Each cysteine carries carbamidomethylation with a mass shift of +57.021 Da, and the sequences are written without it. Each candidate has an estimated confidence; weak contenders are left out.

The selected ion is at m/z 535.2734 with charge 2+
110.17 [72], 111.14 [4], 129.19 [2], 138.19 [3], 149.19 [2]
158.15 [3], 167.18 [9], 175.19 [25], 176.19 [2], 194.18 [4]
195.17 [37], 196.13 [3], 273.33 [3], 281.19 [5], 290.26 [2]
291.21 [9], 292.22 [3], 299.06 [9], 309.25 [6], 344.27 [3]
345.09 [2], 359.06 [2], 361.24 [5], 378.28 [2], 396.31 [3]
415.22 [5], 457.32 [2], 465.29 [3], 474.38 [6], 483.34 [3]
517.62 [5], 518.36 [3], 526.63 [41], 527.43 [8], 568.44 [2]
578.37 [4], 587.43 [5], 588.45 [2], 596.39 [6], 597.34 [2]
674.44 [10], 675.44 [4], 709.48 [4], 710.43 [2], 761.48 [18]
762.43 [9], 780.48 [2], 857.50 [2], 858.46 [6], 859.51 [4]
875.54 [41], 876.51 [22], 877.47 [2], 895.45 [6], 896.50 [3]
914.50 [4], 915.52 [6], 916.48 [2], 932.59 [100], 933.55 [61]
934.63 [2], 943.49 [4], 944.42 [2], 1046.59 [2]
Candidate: HGNSSIIADR
Reliability: secure, 99%
Elemental formula: C43H72N16O16
Mass error: +1.0 ppm
Backbone bonds with an ion: 9 of 9
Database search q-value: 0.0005
Precursor neutral mass: 1068.532 Da
Marked peaks: 175.19 [y1] | 290.26 [y2] | 361.24 [y3] | 474.38 [y4] | 587.43 [y5] | 674.44 [y6] | 761.48 [y7] | 875.54 [y8] | 932.59 [y9] | 195.17 [b2] | 309.25 [b3] | 396.31 [b4] | 483.34 [b5] | 596.39 [b6] | 299.06 [b6 2+] | 709.48 [b7] | 780.48 [b8] | 895.45 [b9] | 158.15 [y1-NH3] | 344.27 [y3-NH3] | 457.32 [y4-NH3] | 857.50 [y8-H2O] | 858.46 [y8-NH3] | 914.50 [y9-H2O] | 915.52 [y9-NH3] | 291.21 [b3-H2O] | 378.28 [b4-H2O] | 465.29 [b5-H2O] | 578.37 [b6-H2O] | 167.18 [a2] | 281.19 [a3] | 526.63 [precursor-H2O 2+] | 588.45 [y5 isotope] | 597.34 [b6 isotope] | 675.44 [y6 isotope] | 710.43 [b7 isotope] | 859.51 [y8-NH3 isotope] | 876.51 [y8 isotope] | 896.50 [b9 isotope] | 916.48 [y9-NH3 isotope] | 933.55 [y9 isotope]

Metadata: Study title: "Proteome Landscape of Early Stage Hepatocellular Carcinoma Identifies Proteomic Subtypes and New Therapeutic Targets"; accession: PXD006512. Sample from Homo sapiens. The digesting enzyme was trypsin. Peptides were fragmented with HCD and the spectra were recorded on Orbitrap Fusion. Low-resolution MS/MS; allow 0.5 m/z on fragment masses.